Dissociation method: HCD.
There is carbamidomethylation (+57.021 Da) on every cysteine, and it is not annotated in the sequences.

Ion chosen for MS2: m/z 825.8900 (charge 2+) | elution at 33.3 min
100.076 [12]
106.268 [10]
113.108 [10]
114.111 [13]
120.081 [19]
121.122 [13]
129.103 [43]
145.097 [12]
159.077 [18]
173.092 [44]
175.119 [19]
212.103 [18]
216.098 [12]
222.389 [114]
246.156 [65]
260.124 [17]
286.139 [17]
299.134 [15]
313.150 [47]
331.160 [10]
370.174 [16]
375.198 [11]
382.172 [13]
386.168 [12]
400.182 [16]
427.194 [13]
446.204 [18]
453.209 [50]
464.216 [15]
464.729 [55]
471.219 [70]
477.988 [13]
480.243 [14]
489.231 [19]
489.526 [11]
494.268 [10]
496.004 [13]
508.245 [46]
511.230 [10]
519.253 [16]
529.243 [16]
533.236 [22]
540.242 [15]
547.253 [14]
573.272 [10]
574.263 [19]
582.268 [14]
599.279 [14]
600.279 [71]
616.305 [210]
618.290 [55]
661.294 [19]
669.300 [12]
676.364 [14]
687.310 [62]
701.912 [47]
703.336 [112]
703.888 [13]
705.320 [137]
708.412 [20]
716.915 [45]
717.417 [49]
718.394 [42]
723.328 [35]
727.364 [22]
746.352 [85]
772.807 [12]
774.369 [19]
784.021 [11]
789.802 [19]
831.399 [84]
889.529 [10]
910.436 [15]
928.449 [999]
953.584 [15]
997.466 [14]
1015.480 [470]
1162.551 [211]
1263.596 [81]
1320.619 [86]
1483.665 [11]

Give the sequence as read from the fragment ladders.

The precursor sits at m/z 825.8900 with charge 2+, so the neutral mass is 1649.765 Da.

Stepping through the y ions from the C-terminus, beginning from water plus a proton (19.018):
y1 175.119: +156.101 = R
y2 246.156: +71.037 = A
y3 375.198: +129.042 = E
y5 519.253: +144.055 = a gap that fits G + S (order open)
y6 616.305: +97.052 = P
y7 703.336: +87.031 = S
y8 774.369: +71.033 = A
y9 831.399: +57.030 = G
y10 928.449: +97.050 = P
y11 1015.480: +87.031 = S
y12 1162.551: +147.071 = F
y13 1263.596: +101.045 = T
y14 1320.619: +57.023 = G
How far from the last y ion to MH+? 330.15 = residues not identified by this step

b series, read from the N-terminus, starting from a proton (1.007):
b2 173.092: +172.085 = a gap that fits A + T (order open)
b4 331.160: +158.068 = a gap that fits A + S, or G + T (order open)
b6 489.231: +158.071 = a gap that fits A + S, or G + T (order open)
b8 723.328: +234.097 = a gap that fits A + Y, or F + S, or H + P (order open)

Result: {172.085}{158.068}GTFSPGASP{144.055}EAR, incomplete where a mass is shown.

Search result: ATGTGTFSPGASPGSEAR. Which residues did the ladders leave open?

172.085 = AT (calculated 172.085)
158.068 = GT (calculated 158.069)
144.055 = GS (calculated 144.053)
Total: 1649.765 Da calculated, 1649.765 Da from the precursor.

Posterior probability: 0.99
Identified fragments: y1 at 175.119, y2 at 246.156, y3 at 375.198, y5 at 519.253, y6 at 616.305, y7 at 703.336, y8 at 774.369, y9 at 831.399, y10 at 928.449, y10++ at 464.729, y11 at 1015.480, y11++ at 508.245, y12 at 1162.551, y13 at 1263.596, y14 at 1320.619, b2 at 173.092, b4 at 331.160, b6 at 489.231, b8 at 723.328, y6-NH3 at 599.279, y10-H2O at 910.436, y11-H2O at 997.466, b3-H2O at 212.103, b4-H2O at 313.150, b5-H2O at 370.174, b6-H2O at 471.219, b7-H2O at 618.290, b8-H2O at 705.320, a2 at 145.097, internal-TG at 159.077, internal-GTG at 216.098, internal-TGT at 260.124, imm F at 120.081